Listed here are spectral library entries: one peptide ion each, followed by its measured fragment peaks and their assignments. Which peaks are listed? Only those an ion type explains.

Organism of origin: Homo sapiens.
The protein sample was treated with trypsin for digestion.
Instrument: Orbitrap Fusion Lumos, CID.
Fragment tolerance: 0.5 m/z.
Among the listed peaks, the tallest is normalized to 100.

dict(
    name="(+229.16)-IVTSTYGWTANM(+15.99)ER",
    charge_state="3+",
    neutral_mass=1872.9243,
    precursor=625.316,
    m_z=[304.10, 369.16, 462.32, 476.27, 490.81, 560.43, 563.36, 565.19, 569.33, 572.32, 610.90, 636.27, 646.45, 713.45, 731.41, 737.32, 786.02, 850.40, 894.52, 923.37, 951.54, 952.43, 980.37],
    I=[17, 17, 41, 41, 29, 52, 19, 80, 71, 34, 49, 100, 89, 22, 44, 100, 61, 20, 48, 23, 87, 17, 29],
    label=["y_2", "y_6^2", "y_7^2", "b_7^2", "y_8^2", "b_8-18^2", "y_9-18^2", "y_4", "b_8^2", "y_9^2", "b_9-18^2", "y_5", "b_10-18^2", "b_5-18", "b_5", "y_6", "b_12^2", "b_13^2", "b_6", "y_7", "b_7", "b_7 M+1", "y_8"]
)
Est. probability: 99%